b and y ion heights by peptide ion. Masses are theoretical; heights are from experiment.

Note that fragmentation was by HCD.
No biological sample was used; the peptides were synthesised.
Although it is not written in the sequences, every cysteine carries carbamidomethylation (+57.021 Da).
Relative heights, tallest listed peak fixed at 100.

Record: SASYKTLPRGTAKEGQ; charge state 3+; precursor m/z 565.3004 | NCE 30
147.076,23 (y1)
159.076,40 (b2)
204.098,15 (y2)
246.108,20 (b3)
472.251,17 (y9++)
528.793,9 (y10++)
579.317,86 (y11++)
617.333,17 (b12++)
643.365,94 (y12++)
681.380,12 (b13++)
724.896,46 (y13++)
745.902,19 (b14++)
751.398,8 (b7)
768.412,100 (y14++)
774.412,23 (b15++)
943.496,11 (y9)

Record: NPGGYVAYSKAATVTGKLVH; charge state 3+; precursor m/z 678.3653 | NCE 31
156.077,100 (y1)
212.103,46 (b2)
255.145,21 (y2)
269.124,5 (b3)
326.146,10 (b4)
327.700,7 (y6++)
368.229,12 (y3)
377.235,4 (y7++)
427.758,5 (y8++)
463.277,3 (y9++)
489.209,9 (b5)
496.324,3 (y4)
498.795,5 (y10++)
553.346,16 (y5)
554.775,2 (b11++)
562.843,8 (y11++)
588.278,9 (b6)
590.293,2 (b12++)
606.359,13 (y12++)
654.393,40 (y6)
659.315,7 (b7)
687.891,17 (y13++)
723.409,42 (y14++)
753.462,17 (y7)
772.943,31 (y15++)
822.378,5 (b8)
833.433,4 (b17++)
854.509,29 (y8)
882.986,28 (y17++)
889.975,2 (b18++)
909.410,2 (b9)
911.497,33 (y18++)
925.547,21 (y9)
939.510,3 (b19++)
960.023,3 (y19++)
996.584,17 (y10)
1124.679,3 (y11)
1211.711,5 (y12)
1374.774,2 (y13)
1445.811,2 (y14)

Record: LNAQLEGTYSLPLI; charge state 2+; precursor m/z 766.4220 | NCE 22
132.102,2 (y1)
228.134,3 (b2)
245.186,3 (y2)
342.239,100 (y3)
427.230,5 (b4)
455.323,6 (y4)
540.314,6 (b5)
542.355,2 (y5)
669.357,7 (b6)
705.418,4 (y6)
827.426,5 (b8)
863.487,5 (y8)
990.489,6 (b9)
992.530,5 (y9)
1077.521,4 (b10)
1105.614,2 (y10)
1190.605,20 (b11)

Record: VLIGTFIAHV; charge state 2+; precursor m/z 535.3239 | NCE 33
213.160,100 (b2)
255.145,75 (y2)
326.182,44 (y3)
326.244,2 (b3)
344.195,2 (y6++)
383.265,2 (b4)
439.266,17 (y4)
586.335,17 (y5)
687.382,13 (y6)
744.404,75 (y7)
857.488,68 (y8)
952.561,1 (b9)
970.572,7 (y9)

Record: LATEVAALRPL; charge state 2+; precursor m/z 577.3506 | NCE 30
132.102,2 (y1)
185.128,26 (b2)
229.155,24 (y2)
286.176,12 (b3)
370.245,2 (y7++)
385.256,16 (y3)
415.219,12 (b4)
463.277,2 (b9++)
498.340,21 (y4)
511.803,10 (b10++)
514.287,4 (b5)
569.377,40 (y5)
585.324,3 (b6)
640.414,100 (y6)
656.361,2 (b7)
739.482,53 (y7)
868.525,23 (y8)
925.547,16 (b9)
969.573,29 (y9)
1040.610,9 (y10)

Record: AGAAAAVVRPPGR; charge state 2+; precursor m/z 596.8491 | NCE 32
175.119,40 (y1)
200.103,40 (b3)
271.140,40 (b4)
342.177,40 (b5)
413.214,40 (b6)
426.246,100 (y4)
681.415,20 (y6)
767.452,60 (b9)
780.484,20 (y7)
851.521,20 (y8)
1018.579,40 (b12)